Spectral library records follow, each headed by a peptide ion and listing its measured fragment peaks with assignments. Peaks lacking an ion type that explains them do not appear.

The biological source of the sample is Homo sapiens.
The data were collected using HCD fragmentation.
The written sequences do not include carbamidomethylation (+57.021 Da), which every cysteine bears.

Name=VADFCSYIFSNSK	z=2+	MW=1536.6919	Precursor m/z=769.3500
#m/z I Ion
120.081 100 Imm-F
136.076 60 Imm-Y
286.139 43 b3
143.118 40 a2
171.113 38 b2
582.284 29 y5
435.220 28 y4
235.108 19 internal-FS
233.164 19 internal-IF-CO
129.102 19 y1-H2O
133.043 19 Imm-C(cam)
945.463 18 y8
695.368 17 y6
147.113 16 y1
261.159 16 internal-IF
1105.487 15 y9
234.144 14 y2
130.086 8 y1-NH3
348.187 5 y3
423.133 5 internal-DFC
331.156 5 y3-NH3
308.106 4 internal-FC
END
Probability correct: 99%

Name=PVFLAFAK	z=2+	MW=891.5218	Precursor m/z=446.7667
#m/z I Ion
169.133 100 a2
696.405 50 y6
197.128 29 b2
332.195 27 internal-FLA
365.217 21 y3
436.254 17 y4
120.081 17 Imm-F
218.149 16 y2
261.159 13 internal-FL
795.472 13 y7
129.102 12 y1-H2O
147.112 12 y1
549.337 11 y5
233.164 10 internal-FL-CO
130.086 8 y1-NH3
344.195 7 b3
403.231 6 internal-LAFA
219.112 6 internal-AF
479.264 5 internal-FLAF
200.139 4 y2-H2O
290.150 4 internal-AFA
247.142 3 internal-VF
191.118 3 internal-AF-CO
END
Probability correct: 99%

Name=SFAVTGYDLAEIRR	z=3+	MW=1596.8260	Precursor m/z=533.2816
#m/z I Ion
682.370 100 y12^2
207.113 79 a2
597.318 61 y10^2
646.851 40 y11^2
235.108 34 b2
546.794 23 y9^2
306.145 22 b3
379.238 19 y6^2
120.081 10 Imm-F
175.119 8 y1
444.304 4 y3
136.076 3 Imm-Y
627.357 3 y5-NH3
644.387 3 y5
855.471 3 y7-NH3
1075.551 2 y9-NH3
673.371 2 y12-H2O^2
437.164 2 internal-TGYD
673.862 2 y12-NH3^2
436.751 2 y7^2
757.468 2 y6
405.213 2 b4
END
Probability correct: 99%

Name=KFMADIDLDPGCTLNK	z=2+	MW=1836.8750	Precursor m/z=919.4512
#m/z I Ion
789.392 100 y7
129.102 52 y1-H2O
1049.499 44 b9
147.113 16 y1
261.156 13 y2
120.081 13 Imm-F
593.272 11 b5
1360.650 10 y12
1132.533 10 y10
130.087 10 y1-NH3
904.421 10 y8
821.381 10 b7
706.362 10 b6
772.364 8 y7-NH3
1245.627 8 y11
910.941 8 parent-NH3^2
END
Probability correct: 99%

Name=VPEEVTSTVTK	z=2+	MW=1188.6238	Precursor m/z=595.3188
#m/z I Ion
545.784 100 y10^2
993.508 31 y9
864.466 26 y8
636.356 16 y6
227.102 14 internal-PE
735.423 13 y7
356.144 10 internal-PEE
1090.562 10 y10
455.214 9 b4
248.160 8 y2
199.107 8 internal-PE-CO
169.133 7 a2
536.779 7 y10-H2O^2
197.128 7 b2
147.113 6 y1
535.311 5 y5
825.400 3 b8-H2O
975.500 3 y9-H2O
554.280 2 b5
326.170 2 b3
427.220 2 a4
846.462 2 y8-H2O
448.276 2 y4
843.405 2 b8
END
Probability correct: 99%